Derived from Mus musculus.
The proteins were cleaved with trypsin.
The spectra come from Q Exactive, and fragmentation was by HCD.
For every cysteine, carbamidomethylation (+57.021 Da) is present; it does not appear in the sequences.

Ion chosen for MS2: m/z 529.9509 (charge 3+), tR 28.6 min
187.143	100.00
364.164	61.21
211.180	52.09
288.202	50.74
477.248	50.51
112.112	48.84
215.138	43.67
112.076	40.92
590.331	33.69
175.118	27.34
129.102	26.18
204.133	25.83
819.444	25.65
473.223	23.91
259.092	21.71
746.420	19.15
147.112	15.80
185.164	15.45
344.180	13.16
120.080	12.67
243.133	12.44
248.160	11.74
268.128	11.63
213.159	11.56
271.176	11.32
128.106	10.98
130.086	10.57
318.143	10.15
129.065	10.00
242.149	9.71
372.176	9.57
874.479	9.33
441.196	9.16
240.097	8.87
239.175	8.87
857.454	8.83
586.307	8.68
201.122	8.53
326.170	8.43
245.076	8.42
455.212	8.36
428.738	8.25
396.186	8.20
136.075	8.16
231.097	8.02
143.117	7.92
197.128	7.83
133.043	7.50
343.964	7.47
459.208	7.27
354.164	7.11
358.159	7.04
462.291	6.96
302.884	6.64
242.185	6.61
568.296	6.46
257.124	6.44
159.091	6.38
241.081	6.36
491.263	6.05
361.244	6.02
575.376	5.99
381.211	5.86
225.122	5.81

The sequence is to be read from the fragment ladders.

Given a precursor m/z of 529.9509 and a charge of 3+, the neutral mass equals 1586.831 Da.

The y ladder begins at 19.018 (water plus a proton) and is read from the C-terminus:
y1 147.112: +128.094 = K
y2 204.133: +57.021 = G
y3 364.164: +160.031 = C(+57.02)
y4 477.248: +113.084 = L/I
y5 590.331: +113.083 = L/I
y 746.420: +156.089 = a gap that may be R, or G + V (this step gives no order)
y 874.479: +128.059 = Q
Last y ion to whole peptide (MH+): 713.36 = a gap, left open

Start at 1.007 (a proton) and follow the b series from the N-terminus:
b2 215.138: +214.131 = a gap that may be L/I + T (this step gives no order)
b3 344.180: +129.042 = E
b4 473.223: +129.043 = E
b5 586.307: +113.084 = L/I

From b 586.307, y 874.479 and the neutral mass: 128.06 = Q

The steps fix (214.131 Da)EELQQ(156.089 Da)LLCGK, where a mass stands for residues that they leave open. Leu and Ile weigh the same, so both are written L.

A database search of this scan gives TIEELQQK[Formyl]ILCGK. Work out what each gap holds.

The gap of 214.131 is TI, calculated 214.132.
The gap of 156.089 is K[Formyl], calculated 156.090.
Calculated mass 1586.834 Da; observed 1586.831 Da.

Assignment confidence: 0.90
Fragment assignments:
147.112: y1
204.133: y2
364.164: y3
477.248: y4
590.331: y5
746.420: y6
874.479: y7
215.138: b2
344.180: b3
473.223: b4
586.307: b5
129.102: y1-H2O
130.086: y1-NH3
857.454: y7-NH3
197.128: b2-H2O
326.170: b3-H2O
455.212: b4-H2O
568.296: b5-H2O
187.143: a2
225.122: internal-IE-H2O
231.097: internal-EE-CO
241.081: internal-EE-H2O
242.149: internal-LQ
243.133: internal-IE
257.124: internal-QQ
259.092: internal-EE
354.164: internal-IEE-H2O
372.176: internal-IEE
133.043: immonium C(cam)